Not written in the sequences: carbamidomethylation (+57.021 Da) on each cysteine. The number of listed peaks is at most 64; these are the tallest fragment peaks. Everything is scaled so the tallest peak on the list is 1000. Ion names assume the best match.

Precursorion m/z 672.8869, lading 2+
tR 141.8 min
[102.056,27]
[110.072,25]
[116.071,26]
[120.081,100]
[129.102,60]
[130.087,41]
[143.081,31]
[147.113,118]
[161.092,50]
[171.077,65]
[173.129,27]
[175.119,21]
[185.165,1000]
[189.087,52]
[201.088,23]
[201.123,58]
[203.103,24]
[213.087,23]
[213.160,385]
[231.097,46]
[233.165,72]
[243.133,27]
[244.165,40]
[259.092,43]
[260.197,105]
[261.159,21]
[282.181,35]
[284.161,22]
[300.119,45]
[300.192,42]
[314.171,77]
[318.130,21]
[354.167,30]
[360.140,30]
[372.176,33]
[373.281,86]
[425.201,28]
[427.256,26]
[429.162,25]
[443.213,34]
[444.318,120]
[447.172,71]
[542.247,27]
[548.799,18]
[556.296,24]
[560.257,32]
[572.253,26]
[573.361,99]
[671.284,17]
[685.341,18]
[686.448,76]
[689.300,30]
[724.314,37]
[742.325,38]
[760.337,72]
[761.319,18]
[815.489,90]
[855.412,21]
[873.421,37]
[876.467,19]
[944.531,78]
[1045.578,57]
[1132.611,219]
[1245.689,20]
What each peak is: 185.165 (a2) | 213.160 (b2) | 1132.611 (y10) | 444.318 (y4) | 147.113 (y1) | 260.197 (y2) | 573.361 (y5) | 815.489 (y7) | 373.281 (y3) | 944.531 (y8) | 314.171 (internal IEA) | 686.448 (y6) | 447.172 (internal STEE) | 171.077 (internal ST-H2O) | 129.102 (y1-H2O) | 201.123 (internal LS) | 1045.578 (y9) | 189.087 (internal ST) | 161.092 (internal ST-CO) | 231.097 (internal TE) | 300.119 (internal STE-H2O) | 259.092 (internal EE) | 300.192 (b3) | 130.087 (y1-NH3) | 282.181 (b3-H2O) | 443.213 (internal EIEA) | 372.176 (internal EEI) | 354.167 (internal EEI-H2O) | 360.140 (internal TEE) | 102.056 (immonium E) | 173.129 (internal LS-CO) | 243.133 (internal EI) | 427.256 (internal IEAL) | 203.103 (internal TE-CO) | 201.088 (internal EA) | 213.087 (internal TE-H2O) | 318.130 (internal STE) | 1245.689 (y11)
Call: VLSTEEIEALLK
Est. probability: 99%
Not ruled out: none
Modified residues: none | Molecular formula: C60H105N13O21 | Mass error: +3.3 ppm | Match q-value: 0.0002 | Protein: Proteasome subunit alpha type-7 (pas-4, Q95005) | Location: 223-234 | Neutral mass: 1343.759 Da

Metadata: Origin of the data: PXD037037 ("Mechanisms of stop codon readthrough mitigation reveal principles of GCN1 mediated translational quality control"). Organisms in this study: Caenorhabditis elegans and Homo sapiens. Protein cleavage by trypsin. Mass spectrometer Q Exactive HF, fragmentation HCD.